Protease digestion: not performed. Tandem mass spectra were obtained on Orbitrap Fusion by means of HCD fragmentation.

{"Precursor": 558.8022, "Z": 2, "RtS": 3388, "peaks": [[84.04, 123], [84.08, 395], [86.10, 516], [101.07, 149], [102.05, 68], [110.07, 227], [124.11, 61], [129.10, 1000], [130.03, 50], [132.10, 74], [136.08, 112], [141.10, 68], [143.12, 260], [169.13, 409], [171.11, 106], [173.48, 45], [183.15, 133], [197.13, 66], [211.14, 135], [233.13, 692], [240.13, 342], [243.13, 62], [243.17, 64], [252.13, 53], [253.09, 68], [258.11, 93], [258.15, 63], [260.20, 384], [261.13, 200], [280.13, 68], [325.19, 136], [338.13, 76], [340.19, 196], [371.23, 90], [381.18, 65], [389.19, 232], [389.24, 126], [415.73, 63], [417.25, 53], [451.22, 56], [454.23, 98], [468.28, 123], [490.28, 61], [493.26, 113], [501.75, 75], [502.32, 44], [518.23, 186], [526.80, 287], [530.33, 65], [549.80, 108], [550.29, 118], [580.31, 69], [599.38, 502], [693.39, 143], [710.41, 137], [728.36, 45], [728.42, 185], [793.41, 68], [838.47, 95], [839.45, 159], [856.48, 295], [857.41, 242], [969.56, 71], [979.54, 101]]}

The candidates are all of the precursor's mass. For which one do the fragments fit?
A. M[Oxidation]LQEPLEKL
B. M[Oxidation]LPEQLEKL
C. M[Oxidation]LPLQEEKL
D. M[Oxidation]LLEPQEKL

M[Oxidation]LQEPLEKL, choice A. The b and y ions that match come to 14 for A, 10 for B, 9 for C and 9 for D.

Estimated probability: 99%
Fragment assignments: 84.04 [immonium E-H2O], 84.08 [immonium K-NH3], 86.10 [immonium L/I], 101.07 [immonium Q], 102.05 [immonium E], 132.10 [y1], 183.15 [int PL-CO], 197.13 [b2-CH4SO], 211.14 [int PL], 233.13 [a2], 240.13 [int EK-H2O], 243.13 [int LE], 243.17 [y2-NH3], 258.11 [int QE], 258.15 [int EK], 260.20 [y2], 261.13 [b2], 325.19 [b3-CH4SO], 340.19 [int EPL], 371.23 [y3-H2O], 389.19 [b3], 389.24 [y3], 454.23 [b4-CH4SO], 468.28 [int PLEK], 493.26 [b8++], 502.32 [y4], 518.23 [b4], 526.80 [parent-CH4SO++], 549.80 [parent-H2O++], 550.29 [parent-NH3++], 599.38 [y5], 710.41 [y6-H2O], 728.36 [b6], 728.42 [y6], 793.41 [b7-CH4SO], 838.47 [y7-H2O], 839.45 [y7-NH3], 856.48 [y7], 857.41 [b7], 969.56 [y8]